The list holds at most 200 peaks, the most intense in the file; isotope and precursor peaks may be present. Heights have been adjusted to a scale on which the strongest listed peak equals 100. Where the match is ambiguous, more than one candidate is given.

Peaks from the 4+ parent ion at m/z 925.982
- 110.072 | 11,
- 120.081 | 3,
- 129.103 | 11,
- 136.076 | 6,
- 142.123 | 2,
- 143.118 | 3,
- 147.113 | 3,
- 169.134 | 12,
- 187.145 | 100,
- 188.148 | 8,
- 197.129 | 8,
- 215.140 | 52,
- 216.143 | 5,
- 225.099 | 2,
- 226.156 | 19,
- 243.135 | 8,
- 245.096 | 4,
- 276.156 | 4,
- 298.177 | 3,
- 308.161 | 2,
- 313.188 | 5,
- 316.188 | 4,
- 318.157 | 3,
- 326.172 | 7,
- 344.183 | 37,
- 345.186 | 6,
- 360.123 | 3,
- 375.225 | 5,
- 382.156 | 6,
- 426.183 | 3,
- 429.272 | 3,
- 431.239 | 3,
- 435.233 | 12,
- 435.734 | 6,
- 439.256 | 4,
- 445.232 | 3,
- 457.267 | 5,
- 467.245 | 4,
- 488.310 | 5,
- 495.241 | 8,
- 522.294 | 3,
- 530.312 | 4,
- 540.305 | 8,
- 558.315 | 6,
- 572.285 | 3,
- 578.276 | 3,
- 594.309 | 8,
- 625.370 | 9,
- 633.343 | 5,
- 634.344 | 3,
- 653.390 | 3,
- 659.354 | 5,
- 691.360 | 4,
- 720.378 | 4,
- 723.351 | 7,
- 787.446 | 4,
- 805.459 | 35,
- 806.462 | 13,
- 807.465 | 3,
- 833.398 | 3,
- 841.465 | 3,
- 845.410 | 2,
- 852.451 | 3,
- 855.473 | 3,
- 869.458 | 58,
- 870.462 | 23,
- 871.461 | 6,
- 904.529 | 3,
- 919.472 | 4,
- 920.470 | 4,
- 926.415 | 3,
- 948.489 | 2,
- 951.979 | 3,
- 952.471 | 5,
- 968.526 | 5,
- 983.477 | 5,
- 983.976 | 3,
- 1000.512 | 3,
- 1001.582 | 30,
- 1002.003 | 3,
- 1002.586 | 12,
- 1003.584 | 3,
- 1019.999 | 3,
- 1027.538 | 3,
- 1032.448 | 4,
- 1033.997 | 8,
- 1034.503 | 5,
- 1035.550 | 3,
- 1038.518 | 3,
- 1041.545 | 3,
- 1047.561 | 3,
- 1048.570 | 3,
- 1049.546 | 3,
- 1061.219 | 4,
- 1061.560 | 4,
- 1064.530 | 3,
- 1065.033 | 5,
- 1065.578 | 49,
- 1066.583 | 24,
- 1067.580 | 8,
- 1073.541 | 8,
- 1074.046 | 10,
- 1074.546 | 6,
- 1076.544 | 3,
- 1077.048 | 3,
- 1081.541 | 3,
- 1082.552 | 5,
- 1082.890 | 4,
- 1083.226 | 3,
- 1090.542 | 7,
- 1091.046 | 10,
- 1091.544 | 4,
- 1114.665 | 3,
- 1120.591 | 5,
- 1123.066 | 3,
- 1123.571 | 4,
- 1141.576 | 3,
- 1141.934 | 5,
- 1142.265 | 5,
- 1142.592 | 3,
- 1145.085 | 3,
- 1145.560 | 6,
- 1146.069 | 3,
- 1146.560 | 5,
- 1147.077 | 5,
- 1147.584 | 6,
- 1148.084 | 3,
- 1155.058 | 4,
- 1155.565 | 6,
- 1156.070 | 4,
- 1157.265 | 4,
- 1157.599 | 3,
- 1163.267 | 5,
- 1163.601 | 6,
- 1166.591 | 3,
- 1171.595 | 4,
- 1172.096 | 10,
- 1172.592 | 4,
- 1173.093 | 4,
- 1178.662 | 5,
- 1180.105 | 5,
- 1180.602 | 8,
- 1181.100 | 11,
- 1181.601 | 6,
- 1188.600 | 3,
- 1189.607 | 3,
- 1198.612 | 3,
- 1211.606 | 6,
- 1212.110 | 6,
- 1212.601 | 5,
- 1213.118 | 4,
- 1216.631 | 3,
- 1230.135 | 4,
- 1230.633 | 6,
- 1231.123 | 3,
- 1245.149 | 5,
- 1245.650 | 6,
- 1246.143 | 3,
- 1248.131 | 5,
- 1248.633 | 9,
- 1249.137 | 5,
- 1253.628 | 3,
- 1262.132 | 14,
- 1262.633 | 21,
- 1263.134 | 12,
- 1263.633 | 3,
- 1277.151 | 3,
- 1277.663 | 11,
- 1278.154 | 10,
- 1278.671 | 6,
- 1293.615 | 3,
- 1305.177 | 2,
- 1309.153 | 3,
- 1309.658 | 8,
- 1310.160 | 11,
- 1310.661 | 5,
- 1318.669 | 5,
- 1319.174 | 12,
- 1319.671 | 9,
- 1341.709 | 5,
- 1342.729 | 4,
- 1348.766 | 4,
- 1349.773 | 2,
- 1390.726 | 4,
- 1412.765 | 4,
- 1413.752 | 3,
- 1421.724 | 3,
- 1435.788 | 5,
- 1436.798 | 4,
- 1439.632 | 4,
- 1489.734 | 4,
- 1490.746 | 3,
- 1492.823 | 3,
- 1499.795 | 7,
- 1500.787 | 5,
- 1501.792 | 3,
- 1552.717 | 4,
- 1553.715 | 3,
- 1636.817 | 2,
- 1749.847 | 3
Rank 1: TLEITLTSPKPYFPDM[+15.9949]LTHSAYIPVPM[+15.9949]HIVEK
Confidence: 99%
Elemental formula: C171H266N38O49S2 | Matched intensity: 67% | Bond coverage: 19 of 31 | Neutral mass: 3699.899 Da | Order not fixed by the main ion series: T1-L2, L6-S8, P9-K10, P11-D15, M16-H19, P26-M27
Assigned peaks:
mz,ion
110.072,imm. H
120.081,imm. F
129.103,y1-H2O
136.076,imm. Y
147.113,y1
187.145,a2
188.148,a2 isotope
197.129,b2-H2O
215.140,b2
216.143,b2 isotope
225.099,int. HS
226.156,int. PK
243.135,int. LE
245.096,int. PM[+15.9949]
276.156,y2
313.188,y5(2+)
316.188,a3
326.172,b3-H2O
344.183,b3
345.186,b3 isotope
360.123,int. PDM[+15.9949]
375.225,y3
382.156,int. PM[+15.9949]H
429.272,a4
435.233,y7(2+)
435.734,y7(2+) isotope
439.256,b4-H2O
457.267,b4
488.310,y4
495.241,int. PM[+15.9949]HI
530.312,a5
540.305,b5-H2O
558.315,b5
578.276,int. PVPM[+15.9949]H
594.309,int. PM[+15.9949]HIV
625.370,y5
633.343,int. PKPYF
634.344,int. PKPYF isotope
653.390,b6-H2O
691.360,int. PVPM[+15.9949]HI
723.351,int. PM[+15.9949]HIVE
805.459,y7-CH4SO
806.462,y7-CH4SO isotope
807.465,y7-CH4SO 2nd isotope
841.465,b8-H2O
852.451,b15(2+)
869.458,y7
870.462,y7 isotope
871.461,y7 2nd isotope
904.529,y8-CH4SO
968.526,y8
1001.582,y9-CH4SO
1002.586,y9-CH4SO isotope
1003.584,y9-CH4SO 2nd isotope
1047.561,y9-H2O
1048.570,y9-H2O isotope
1065.578,y9
1066.583,y9 isotope
1067.580,y9 2nd isotope
1114.665,y10-CH4SO
1145.085,b20(2+)
1171.595,b21-H2O(2+)
1172.096,b21-NH3(2+)
1172.592,b21-NH3(2+) isotope
1173.093,b21-NH3(2+) 2nd isotope
1178.662,y10
1180.602,b21(2+)
1181.100,b21(2+) isotope
1181.601,b21(2+) 2nd isotope
1253.628,b22-NH3(2+)
1262.132,b22(2+)
1262.633,b22(2+) isotope
1263.134,b22(2+) 2nd isotope
1263.633,b22(2+) 3rd isotope
1277.151,y22-CH4SO(2+)
1309.153,y22(2+)
1309.658,b23-H2O(2+)
1310.160,b23-H2O(2+) isotope
1310.661,b23-H2O(2+) 2nd isotope
1318.669,b23(2+)
1319.174,b23(2+) isotope
1319.671,b23(2+) 2nd isotope
1348.766,y12-CH4SO
1349.773,y12-CH4SO isotope
1412.765,y12
1413.752,y12 isotope
1421.724,y24(2+)
1435.788,y13-CH4SO
1436.798,y13-CH4SO isotope
1499.795,y13
1500.787,y13 isotope
1501.792,y13 2nd isotope

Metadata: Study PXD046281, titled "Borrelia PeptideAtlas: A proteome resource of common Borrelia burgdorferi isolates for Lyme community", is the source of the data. Biological source: Borreliella burgdorferi.